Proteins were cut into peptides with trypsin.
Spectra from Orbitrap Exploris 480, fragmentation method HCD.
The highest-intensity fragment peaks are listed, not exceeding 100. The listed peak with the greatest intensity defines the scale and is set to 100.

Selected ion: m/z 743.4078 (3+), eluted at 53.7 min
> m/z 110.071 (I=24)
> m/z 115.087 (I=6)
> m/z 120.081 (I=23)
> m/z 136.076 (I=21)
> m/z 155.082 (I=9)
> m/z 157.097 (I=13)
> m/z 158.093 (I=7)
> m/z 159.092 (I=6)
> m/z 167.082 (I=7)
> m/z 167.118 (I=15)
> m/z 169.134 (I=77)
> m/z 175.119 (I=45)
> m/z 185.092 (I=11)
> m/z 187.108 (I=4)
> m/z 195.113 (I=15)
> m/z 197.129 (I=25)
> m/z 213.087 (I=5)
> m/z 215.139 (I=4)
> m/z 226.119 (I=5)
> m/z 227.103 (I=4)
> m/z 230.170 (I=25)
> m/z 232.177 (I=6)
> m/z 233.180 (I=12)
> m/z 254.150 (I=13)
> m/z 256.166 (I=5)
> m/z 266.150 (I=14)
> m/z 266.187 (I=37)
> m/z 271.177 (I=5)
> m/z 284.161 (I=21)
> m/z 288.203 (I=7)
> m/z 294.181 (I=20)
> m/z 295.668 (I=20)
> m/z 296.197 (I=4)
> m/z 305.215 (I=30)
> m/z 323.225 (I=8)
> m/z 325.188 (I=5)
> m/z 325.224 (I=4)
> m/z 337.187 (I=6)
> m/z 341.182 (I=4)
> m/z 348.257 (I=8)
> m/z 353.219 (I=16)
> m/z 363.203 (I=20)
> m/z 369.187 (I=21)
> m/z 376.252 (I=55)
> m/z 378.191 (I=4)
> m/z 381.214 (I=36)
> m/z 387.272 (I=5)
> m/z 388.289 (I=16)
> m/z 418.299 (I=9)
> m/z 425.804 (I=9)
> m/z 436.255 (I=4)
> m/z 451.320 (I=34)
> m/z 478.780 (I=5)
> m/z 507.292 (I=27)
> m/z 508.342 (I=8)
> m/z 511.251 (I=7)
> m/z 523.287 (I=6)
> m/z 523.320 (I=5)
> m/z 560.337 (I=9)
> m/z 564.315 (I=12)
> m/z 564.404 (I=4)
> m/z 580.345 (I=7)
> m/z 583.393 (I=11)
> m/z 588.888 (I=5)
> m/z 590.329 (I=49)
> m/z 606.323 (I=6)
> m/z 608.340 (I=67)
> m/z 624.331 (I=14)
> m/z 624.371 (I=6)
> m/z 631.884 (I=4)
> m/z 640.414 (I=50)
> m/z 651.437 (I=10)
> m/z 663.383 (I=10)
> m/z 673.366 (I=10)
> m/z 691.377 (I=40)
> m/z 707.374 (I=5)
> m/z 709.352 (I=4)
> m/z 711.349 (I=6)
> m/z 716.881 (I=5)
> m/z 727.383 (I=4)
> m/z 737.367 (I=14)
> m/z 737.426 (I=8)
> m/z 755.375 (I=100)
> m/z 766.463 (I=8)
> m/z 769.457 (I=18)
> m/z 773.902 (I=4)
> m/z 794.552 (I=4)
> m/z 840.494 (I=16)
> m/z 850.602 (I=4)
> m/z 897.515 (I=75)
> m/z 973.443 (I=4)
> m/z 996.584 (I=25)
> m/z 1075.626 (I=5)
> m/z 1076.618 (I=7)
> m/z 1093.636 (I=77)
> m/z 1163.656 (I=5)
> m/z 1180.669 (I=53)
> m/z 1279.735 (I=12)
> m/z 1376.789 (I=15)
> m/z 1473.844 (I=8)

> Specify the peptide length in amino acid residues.
The peptide has 19 residues.

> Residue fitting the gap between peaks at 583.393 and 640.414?
With a residue mass of 57.021, glycine (G) matches the gap of 57.021.

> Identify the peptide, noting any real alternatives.
(tmtpro)-AMTM(ox)PPVSPVGAEGPVVLR
Confidence in the match: fairly confident
Other candidates: -

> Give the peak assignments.
155.082: internal-GP | 157.097: internal-VG | 158.093: y1-NH3 | 167.082: internal-SP-H2O | 167.118: internal-PP-CO | 169.134: internal-PV-CO | 175.119: y1 | 185.092: internal-SP | 187.108: internal-VS | 195.113: internal-PP | 197.129: internal-PV | 254.150: internal-PVG | 266.150: internal-PVS-H2O | 271.177: y2-NH3 | 284.161: internal-PVS | 288.203: y2 | 294.181: internal-PPV | 296.197: internal-PVV | 305.215: whole tag | 325.188: internal-PVGA | 341.182: internal-SPVG | 348.257: a1 | 353.219: internal-GPVV | 376.252: b1 | 381.214: internal-PPVS | 387.272: y3 | 507.292: b2 | 511.251: internal-PVGAEG | 580.345: a3 | 583.393: y5 | 590.329: b3-H2O | 608.340: b3 | 640.414: y6 | 691.377: b4-CH4SO | 727.383: a4 | 737.367: b4-H2O | 737.426: y15(2+) | 755.375: b4 | 769.457: y7 | 840.494: y8 | 897.515: y9 | 996.584: y10 | 1075.626: y11-H2O | 1076.618: y11-NH3 | 1093.636: y11 | 1180.669: y12 | 1279.735: y13 | 1376.789: y14 | 1473.844: y15

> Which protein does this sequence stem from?
Spectrin beta chain, non-erythrocytic 2 (SPTBN2, O15020), residues 2352 to 2370.

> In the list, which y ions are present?
y1, y2, y3, y5, y6, y7, y8, y9, y10, y11, y12, y13, y14 and y15.

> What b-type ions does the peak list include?
b1, b2, b3 and b4.

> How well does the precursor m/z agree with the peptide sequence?
Taking 743.4083 as the calculated m/z, the error equals -0.6 ppm.